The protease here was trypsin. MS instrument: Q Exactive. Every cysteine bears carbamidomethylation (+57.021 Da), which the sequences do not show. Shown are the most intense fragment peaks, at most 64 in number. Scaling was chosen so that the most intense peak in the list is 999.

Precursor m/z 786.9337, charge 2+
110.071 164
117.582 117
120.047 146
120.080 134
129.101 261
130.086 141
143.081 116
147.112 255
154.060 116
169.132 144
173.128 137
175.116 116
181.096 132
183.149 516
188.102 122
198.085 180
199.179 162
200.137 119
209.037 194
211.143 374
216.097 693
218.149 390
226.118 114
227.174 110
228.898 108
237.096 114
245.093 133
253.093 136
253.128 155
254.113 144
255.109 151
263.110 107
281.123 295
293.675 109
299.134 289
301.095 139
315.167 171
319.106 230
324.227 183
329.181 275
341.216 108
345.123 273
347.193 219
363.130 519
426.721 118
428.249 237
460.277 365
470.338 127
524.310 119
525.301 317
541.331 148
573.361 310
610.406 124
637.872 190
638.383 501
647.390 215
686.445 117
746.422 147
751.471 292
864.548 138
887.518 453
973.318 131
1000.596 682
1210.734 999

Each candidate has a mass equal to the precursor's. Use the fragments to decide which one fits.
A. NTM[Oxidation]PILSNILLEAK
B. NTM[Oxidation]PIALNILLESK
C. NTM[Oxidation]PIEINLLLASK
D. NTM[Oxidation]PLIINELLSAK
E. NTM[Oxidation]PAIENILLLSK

A - NTM[Oxidation]PILSNILLEAK. Looking at matched b and y ions, we get 11 for A, 5 for B, 5 for C, 7 for D and 4 for E.

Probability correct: 99%
Fragment assignments:
- 129.101: y1-H2O+
- 130.086: y1-NH3+
- 147.112: y1+
- 183.149: internal PI-CO
- 188.102: a2+
- 198.085: b2-H2O+
- 199.179: internal IL-CO
- 200.137: y2-H2O+
- 211.143: internal PI
- 216.097: b2+
- 218.149: y2+
- 227.174: internal IL
- 245.093: internal M[Oxidation]P
- 299.134: b3-CH4SO+
- 315.167: internal LSN
- 324.227: internal PIL
- 329.181: y3-H2O+
- 341.216: internal NIL
- 345.123: b3-H2O+
- 347.193: y3+
- 363.130: b3+
- 428.249: internal ILSN
- 460.277: y4+
- 525.301: internal PILSN
- 573.361: y5+
- 638.383: internal PILSNI
- 686.445: y6+
- 887.518: y8+
- 1000.596: y9+
- 1210.734: y11+